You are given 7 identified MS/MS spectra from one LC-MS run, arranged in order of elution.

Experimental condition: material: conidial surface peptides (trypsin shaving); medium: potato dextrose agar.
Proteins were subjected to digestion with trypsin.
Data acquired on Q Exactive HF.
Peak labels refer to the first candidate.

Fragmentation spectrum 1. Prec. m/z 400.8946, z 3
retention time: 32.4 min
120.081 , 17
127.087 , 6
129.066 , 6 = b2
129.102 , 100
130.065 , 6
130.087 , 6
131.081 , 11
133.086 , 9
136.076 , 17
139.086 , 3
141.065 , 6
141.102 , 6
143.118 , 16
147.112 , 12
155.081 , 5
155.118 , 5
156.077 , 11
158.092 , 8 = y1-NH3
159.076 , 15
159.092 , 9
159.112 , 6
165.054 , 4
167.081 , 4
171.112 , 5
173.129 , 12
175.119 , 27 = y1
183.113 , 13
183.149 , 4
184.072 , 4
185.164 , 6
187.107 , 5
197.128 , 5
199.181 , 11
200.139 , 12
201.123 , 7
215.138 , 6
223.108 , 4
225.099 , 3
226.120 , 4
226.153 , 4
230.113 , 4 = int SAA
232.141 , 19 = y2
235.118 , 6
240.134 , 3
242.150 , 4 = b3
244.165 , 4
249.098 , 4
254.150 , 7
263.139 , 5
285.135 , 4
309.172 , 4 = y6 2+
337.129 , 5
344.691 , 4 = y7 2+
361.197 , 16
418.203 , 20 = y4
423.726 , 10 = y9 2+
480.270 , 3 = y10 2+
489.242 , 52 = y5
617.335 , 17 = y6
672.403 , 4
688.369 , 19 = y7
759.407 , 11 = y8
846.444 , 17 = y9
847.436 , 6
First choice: AGIISAAKAGEGR
Probability correct: 99%
Other contenders: nothing close
Modified residues: none
Precursor mass error: -0.2 ppm
Explained intensity: 34%

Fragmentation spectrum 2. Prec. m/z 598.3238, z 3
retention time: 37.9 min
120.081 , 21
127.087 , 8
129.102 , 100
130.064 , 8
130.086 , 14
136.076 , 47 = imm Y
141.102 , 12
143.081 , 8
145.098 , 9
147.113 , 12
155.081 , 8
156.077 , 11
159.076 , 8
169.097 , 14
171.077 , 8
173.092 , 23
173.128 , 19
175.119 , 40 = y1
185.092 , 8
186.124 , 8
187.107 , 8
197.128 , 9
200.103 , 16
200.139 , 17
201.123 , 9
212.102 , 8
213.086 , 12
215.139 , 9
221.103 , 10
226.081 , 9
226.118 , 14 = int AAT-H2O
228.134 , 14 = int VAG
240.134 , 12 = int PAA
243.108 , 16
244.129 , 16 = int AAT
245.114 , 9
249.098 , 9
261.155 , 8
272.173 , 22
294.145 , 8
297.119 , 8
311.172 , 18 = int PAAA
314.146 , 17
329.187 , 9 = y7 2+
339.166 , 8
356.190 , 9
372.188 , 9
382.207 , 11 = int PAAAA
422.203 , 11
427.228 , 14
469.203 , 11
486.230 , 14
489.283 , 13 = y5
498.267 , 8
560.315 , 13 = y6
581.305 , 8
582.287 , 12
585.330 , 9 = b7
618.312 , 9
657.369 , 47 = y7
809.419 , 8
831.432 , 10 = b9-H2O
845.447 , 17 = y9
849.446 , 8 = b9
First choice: KTVAGGAYTVSTPAAAATR
Probability correct: 90%
Other contenders: nothing close
Modified residues: none
Precursor mass error: +0.9 ppm
Explained intensity: 33%

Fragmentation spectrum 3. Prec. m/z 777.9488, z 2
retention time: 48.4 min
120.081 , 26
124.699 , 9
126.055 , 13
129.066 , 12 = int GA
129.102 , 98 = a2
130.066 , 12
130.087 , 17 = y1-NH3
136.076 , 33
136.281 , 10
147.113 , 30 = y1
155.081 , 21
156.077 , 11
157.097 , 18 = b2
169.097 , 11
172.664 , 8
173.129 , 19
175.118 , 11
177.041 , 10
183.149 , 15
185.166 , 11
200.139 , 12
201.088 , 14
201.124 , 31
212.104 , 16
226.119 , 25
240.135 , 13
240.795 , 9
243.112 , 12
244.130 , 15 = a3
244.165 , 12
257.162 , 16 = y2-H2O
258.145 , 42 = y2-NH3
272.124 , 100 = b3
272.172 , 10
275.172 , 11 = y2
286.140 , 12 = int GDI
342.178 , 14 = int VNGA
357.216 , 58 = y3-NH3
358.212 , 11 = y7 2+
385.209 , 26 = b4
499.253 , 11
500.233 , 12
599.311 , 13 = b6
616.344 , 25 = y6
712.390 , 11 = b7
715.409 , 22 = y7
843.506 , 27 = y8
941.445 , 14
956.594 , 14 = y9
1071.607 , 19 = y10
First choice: VGDIVDIKVNGAVQK
Probability correct: 99%
Other contenders: nothing close
Modified residues: none
Precursor mass error: +3.4 ppm
Explained intensity: 60%

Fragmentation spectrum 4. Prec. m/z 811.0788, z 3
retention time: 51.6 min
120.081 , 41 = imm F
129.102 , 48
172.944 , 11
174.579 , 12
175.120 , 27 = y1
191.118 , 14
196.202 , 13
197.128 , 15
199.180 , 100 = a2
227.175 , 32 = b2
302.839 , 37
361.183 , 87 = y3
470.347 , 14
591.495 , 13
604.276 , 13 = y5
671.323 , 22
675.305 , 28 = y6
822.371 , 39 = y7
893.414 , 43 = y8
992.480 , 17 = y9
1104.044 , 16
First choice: IIENAEGARTTPSVVAFAQDGER
Probability correct: 90%
Other contenders: nothing close
Modified residues: none
Precursor mass error: +0.3 ppm
Explained intensity: 67%

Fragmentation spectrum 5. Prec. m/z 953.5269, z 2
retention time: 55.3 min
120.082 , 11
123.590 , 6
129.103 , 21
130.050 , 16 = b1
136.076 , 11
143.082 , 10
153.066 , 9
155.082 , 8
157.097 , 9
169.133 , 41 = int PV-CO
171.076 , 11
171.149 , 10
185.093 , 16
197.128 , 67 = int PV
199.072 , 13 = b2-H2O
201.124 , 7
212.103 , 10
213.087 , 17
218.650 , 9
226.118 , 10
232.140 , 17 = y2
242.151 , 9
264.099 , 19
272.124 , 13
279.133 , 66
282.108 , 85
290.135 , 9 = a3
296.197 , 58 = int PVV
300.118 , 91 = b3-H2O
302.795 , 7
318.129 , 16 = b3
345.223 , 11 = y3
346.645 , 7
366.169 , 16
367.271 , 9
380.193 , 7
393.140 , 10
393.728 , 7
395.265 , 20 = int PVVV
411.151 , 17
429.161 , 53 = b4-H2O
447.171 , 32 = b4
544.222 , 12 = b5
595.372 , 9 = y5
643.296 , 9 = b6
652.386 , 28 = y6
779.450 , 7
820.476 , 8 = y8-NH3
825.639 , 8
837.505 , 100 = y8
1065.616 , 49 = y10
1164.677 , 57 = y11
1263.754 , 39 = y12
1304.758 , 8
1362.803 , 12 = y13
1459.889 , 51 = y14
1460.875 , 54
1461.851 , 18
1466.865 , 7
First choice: (ac)-SSTEPVVVIDGKGHLLGR
Probability correct: 99%
Other contenders: nothing close
Modified residues: acetylation on the N-terminus
Precursor mass error: +3.8 ppm
Explained intensity: 60%

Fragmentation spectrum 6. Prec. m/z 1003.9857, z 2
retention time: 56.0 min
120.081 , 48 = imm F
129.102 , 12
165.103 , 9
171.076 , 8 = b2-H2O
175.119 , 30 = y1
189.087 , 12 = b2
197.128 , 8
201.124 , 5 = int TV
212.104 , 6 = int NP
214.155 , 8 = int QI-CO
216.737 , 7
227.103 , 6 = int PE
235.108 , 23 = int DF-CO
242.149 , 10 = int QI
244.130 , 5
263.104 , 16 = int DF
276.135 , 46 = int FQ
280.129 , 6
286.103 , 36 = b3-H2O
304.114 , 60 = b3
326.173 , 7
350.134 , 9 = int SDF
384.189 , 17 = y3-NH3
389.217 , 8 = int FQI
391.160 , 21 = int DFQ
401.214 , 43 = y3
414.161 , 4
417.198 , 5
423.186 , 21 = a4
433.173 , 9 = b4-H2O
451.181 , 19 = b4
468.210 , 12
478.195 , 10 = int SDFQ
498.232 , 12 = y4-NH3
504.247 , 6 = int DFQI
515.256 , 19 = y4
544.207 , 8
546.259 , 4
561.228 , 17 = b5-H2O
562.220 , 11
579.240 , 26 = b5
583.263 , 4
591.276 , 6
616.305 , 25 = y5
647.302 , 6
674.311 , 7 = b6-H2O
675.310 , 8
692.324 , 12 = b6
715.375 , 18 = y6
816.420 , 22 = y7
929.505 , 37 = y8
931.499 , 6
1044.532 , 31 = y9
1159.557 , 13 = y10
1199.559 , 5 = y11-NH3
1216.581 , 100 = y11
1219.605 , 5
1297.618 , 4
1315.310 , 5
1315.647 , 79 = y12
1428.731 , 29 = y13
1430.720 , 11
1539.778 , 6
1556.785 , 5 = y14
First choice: TSDFQIVGDDLTVTNPER
Probability correct: 99%
Other contenders: nothing close
Modified residues: none
Precursor mass error: -1.2 ppm
Explained intensity: 85%

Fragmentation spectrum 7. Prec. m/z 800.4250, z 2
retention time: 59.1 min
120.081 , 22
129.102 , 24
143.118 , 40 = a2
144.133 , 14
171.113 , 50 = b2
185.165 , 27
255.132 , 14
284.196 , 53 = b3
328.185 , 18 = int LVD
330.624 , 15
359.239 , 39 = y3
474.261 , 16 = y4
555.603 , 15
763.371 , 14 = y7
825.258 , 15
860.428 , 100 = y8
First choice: AVLVDLEPGTMDAIR
Probability correct: 90%
Other contenders: nothing close
Modified residues: none
Precursor mass error: +1.0 ppm
Explained intensity: 69%